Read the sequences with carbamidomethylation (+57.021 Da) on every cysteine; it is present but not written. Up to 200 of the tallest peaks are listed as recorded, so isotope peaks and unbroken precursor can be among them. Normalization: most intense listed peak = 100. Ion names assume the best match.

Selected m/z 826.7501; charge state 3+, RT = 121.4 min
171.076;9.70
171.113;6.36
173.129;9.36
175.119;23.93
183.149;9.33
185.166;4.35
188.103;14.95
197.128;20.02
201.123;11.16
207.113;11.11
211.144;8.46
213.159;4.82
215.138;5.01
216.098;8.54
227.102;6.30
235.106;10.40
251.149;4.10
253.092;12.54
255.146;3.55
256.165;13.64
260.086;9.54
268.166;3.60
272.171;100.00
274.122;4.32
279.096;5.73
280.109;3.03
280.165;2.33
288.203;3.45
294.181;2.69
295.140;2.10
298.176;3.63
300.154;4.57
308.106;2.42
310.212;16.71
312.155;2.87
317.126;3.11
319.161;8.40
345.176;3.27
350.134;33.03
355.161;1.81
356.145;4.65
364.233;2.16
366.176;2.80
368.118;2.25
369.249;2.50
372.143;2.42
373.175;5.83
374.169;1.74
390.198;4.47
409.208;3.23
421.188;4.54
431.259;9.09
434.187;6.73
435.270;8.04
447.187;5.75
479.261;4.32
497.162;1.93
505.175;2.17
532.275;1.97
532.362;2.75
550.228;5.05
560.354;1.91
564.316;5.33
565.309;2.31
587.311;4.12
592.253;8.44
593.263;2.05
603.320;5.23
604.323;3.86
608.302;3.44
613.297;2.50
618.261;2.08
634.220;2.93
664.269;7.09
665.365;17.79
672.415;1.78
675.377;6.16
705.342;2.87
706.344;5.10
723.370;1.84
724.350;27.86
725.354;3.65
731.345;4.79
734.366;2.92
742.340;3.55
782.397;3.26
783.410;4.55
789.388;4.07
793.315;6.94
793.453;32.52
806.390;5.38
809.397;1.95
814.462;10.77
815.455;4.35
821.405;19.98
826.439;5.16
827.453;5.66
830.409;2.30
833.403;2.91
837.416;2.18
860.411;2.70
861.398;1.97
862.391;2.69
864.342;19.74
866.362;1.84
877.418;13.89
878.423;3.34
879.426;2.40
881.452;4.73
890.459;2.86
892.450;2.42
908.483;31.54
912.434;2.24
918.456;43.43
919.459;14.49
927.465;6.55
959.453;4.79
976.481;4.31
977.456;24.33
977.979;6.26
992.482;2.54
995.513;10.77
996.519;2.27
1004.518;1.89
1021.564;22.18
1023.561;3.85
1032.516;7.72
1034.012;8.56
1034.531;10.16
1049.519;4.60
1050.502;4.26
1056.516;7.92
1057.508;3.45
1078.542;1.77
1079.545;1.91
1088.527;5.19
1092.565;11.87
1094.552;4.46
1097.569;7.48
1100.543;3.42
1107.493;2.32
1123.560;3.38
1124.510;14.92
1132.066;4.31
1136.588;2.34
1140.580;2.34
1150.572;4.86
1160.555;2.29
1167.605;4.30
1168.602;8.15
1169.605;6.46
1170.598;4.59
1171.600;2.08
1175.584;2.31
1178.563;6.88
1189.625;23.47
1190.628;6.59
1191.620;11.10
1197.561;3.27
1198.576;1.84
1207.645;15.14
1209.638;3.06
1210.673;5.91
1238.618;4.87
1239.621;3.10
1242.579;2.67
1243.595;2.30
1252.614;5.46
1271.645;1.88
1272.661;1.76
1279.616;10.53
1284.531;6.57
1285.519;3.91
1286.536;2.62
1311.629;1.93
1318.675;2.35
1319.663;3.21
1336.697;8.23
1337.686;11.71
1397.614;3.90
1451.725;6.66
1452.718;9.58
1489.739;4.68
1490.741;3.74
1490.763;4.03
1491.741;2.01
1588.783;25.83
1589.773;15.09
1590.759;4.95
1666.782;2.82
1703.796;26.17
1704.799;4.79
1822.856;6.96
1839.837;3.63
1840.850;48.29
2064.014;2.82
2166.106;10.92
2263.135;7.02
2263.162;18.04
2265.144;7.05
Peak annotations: y1 +R = 175.12 | y2 +L = 288.20 | y3 +F = 435.27 | y4 +E = 564.32 | y5 +T = 665.37 | y6 +K = 793.45 | y7 +D = 908.48 | y8 +L = 1021.56 | y9 +W = 1207.65 | y10 +E = 1336.70 | y11 +D = 1451.73 | y12 +H = 1588.78 | y13 +D = 1703.80 | y14 +H = 1840.85 | y16(2+) +LL = 1034.01 | y17 +V = 2166.11 | y18 +P = 2263.16 | y18(2+) = 1132.07 | b2 +NT = 216.10 | b8 = 890.46 | y9-18 = 1189.63 | y10-18 = 1318.68 | y10-17 = 1319.66 | y14-18 = 1822.86 | y14-17(2+) = 912.43 | y18-17(2+) = 1123.56 | b3-18 = 295.14 | a2 = 188.10 | parent(2+) = 1239.62 | internal TPV-18 = 280.17 | internal TPV = 298.18 | internal PVL = 310.21 | internal DKT = 345.18 | internal LLH = 364.23 | internal LHD = 366.18 | internal DHD = 368.12 | internal LLHD = 479.26 | internal DHDE = 497.16 | internal HDHD = 505.18 | internal PVLLH = 560.35 | internal PVLLHD = 675.38 | y9-18 iso1 = 1190.63 | y11 iso1 = 1452.72 | y12 iso1 = 1589.77 | y13 iso1 = 1704.80
Peptide call: NTPVLLHDHDEWLDKTEFLR
Probability correct: 99%
Close rivals: none
Mods: none | Calculated monoisotopic mass: 2477.2339 Da | Error: -2.2 ppm | Cleavages seen: 17 of 19 | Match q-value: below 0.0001
Likely interfering peptide: AYDIPPPPVDISDPR [z=2] - b2 = 235.11 | y2 = 272.17 | b3 = 350.13 | y5 = 587.31 | y9 = 995.51 | y10 = 1092.57

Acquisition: The sample was obtained from Schistosoma mansoni. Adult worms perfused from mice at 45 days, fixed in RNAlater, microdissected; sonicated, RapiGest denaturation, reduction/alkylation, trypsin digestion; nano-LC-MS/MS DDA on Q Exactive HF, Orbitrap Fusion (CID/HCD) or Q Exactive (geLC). The sample: material: male head; time: adult, 45 days after mouse infection; sex: male. The protease used was trypsin.